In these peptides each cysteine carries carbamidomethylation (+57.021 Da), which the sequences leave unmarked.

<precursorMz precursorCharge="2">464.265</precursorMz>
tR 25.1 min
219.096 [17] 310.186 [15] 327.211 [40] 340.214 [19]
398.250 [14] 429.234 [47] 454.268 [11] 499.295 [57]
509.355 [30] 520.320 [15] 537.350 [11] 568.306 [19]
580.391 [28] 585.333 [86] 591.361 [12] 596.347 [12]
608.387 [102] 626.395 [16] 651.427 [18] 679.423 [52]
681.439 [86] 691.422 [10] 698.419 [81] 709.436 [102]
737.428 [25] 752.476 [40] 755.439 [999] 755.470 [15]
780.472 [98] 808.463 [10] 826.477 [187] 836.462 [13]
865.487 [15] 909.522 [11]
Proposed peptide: TAGLRPLAE
P(correct): 99%
Elemental formula: C40H70N12O13 | Monoisotopic mass: 926.5185 Da | Cleavages seen: 8 of 8 | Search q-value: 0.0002 | Neutral mass: 926.515 Da | Specificity: one end was not made by the enzyme | Residues the ladder does not order: none
Fragment ions:
- y7, 755.44
- y8, 826.48
- b7, 709.44
- b8, 780.47
- a7, 681.44
- y5, 585.33
- y6, 698.42
- b5, 499.30
- y4, 429.23
- a8, 752.48
- int(GLR), 327.21
- y7-H2O, 737.43
- y5-NH3, 568.31
- y2, 219.10
- int(AGLR), 398.25
- b6, 596.35
- b7-H2O, 691.42
- y8-H2O, 808.46

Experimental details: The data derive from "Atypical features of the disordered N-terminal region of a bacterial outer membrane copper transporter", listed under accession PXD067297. Organism of origin: Caulobacter vibrioides NA1000. The sample: strain: NA1000; medium: PYE. Peptides were produced with trypsin as the protease. Which instrument? timsTOF Pro.